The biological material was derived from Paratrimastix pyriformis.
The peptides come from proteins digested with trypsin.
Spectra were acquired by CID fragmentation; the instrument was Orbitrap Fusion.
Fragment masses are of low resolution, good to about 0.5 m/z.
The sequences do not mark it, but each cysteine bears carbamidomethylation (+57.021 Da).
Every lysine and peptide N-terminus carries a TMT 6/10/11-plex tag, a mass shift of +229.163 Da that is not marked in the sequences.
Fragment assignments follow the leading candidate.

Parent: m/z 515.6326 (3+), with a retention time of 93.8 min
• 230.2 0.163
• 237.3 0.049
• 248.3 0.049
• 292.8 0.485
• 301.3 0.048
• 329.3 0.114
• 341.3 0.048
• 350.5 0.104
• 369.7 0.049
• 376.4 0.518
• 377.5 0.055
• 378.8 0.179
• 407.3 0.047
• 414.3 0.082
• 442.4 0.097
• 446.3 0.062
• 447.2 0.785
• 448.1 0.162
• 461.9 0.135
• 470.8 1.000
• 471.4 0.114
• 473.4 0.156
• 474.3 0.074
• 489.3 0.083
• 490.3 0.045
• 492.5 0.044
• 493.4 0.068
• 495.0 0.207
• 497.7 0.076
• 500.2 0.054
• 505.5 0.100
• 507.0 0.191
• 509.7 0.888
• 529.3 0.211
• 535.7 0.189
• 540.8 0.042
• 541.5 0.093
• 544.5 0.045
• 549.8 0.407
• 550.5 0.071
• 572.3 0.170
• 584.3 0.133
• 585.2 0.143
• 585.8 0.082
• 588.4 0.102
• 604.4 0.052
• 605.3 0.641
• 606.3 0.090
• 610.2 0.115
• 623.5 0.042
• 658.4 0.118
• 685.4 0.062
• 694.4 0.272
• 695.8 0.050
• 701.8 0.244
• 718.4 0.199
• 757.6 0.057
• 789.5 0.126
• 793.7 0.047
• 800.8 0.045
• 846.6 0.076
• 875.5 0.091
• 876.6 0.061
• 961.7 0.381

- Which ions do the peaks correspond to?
  376.4: y1, 447.2: y2, 584.3: y3, 292.8: y3(2+), 350.5: y4(2+), 378.8: y5(2+), 414.3: y6(2+), 470.8: y7(2+), 605.3: b3, 718.4: b4, 789.5: b5, 846.6: b6, 961.7: b7, 549.8: b8(2+), 585.2: b9(2+), 461.9: y7-H2O(2+), 509.7: p-H2O(3+), 377.5: y1 M+1, 448.1: y2 M+1, 606.3: b3 M+1

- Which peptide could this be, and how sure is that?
  LFDLAGDHAK
Posterior probability: 0.99

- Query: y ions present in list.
  y1, y2, y3, y4, y5, y6 and y7.